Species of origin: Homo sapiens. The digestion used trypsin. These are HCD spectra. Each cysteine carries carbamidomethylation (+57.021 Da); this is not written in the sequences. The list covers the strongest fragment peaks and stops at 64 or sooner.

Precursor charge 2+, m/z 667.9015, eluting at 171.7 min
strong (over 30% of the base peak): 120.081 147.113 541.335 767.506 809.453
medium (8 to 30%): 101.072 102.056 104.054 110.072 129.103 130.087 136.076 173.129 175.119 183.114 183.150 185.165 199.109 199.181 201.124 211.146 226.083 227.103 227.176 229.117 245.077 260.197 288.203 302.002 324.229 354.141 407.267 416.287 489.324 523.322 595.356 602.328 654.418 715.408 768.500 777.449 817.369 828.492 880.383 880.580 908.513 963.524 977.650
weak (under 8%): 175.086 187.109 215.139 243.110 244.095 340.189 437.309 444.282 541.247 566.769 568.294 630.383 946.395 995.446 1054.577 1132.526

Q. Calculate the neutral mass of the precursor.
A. 1333.788 Da; that is (m/z − 1.00728) times 2.

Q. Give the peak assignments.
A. imm E at 102.056, y1-H2O+ at 129.103, y1-NH3+ at 130.087, y1+ at 147.113, a2+ at 201.124, b2+ at 229.117, y2+ at 260.197, int(PIL) at 324.229, int(EPI) at 340.189, int(PILL) at 437.309, y4+ at 444.282, y9++ at 489.324, y5-H2O+ at 523.322, y5+ at 541.335, b5+ at 568.294, y6+ at 654.418, y7+ at 767.506, y8+ at 880.580, y9+ at 977.650

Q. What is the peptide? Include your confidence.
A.
1. IDEPILLPPSIK (99%)
Likely co-fragmented peptide: GGHFAAFEEPELLAQDIR (3+), giving y1+ at 175.119, y2+ at 288.203, y5+ at 602.328, y6+ at 715.408, b8+ at 817.369, y7+ at 828.492